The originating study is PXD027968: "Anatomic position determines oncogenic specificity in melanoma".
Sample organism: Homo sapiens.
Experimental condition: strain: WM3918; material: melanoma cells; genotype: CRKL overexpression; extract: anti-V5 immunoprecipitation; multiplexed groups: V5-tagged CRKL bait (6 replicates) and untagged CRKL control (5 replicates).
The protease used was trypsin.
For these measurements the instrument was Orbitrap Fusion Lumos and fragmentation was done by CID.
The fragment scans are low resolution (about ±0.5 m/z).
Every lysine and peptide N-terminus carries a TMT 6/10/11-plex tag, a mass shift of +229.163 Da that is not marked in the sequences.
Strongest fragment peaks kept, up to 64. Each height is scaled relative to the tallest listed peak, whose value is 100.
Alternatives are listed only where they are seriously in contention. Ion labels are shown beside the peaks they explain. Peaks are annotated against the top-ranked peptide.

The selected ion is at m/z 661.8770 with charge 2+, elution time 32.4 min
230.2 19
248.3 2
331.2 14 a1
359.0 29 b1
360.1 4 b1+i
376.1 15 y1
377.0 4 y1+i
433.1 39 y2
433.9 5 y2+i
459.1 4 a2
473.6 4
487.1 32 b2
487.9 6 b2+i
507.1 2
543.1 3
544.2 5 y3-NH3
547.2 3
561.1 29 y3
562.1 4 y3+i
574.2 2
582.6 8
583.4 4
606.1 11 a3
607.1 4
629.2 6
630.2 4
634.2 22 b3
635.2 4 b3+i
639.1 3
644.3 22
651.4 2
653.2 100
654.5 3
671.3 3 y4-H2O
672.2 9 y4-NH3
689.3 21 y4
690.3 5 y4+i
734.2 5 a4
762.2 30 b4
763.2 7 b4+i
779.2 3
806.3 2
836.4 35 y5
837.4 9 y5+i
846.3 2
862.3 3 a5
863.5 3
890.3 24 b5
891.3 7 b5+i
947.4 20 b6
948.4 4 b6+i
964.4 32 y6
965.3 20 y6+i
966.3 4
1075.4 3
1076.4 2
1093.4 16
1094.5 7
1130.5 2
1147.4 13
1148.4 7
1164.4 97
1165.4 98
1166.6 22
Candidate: EQFQQGK, secure, 99%
Modifications: only the fixed ones
Formula: C53[13C]8H97N13[15N]2O17
Monoisotopic mass: 1321.7396 Da
Error: -0.1 ppm
Matched intensity: 49%
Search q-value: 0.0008
Protein: Small ribosomal subunit protein eS8 (RPS8, P62241)
Protein's organism: Homo sapiens
Peptide ends: one end was not made by the enzyme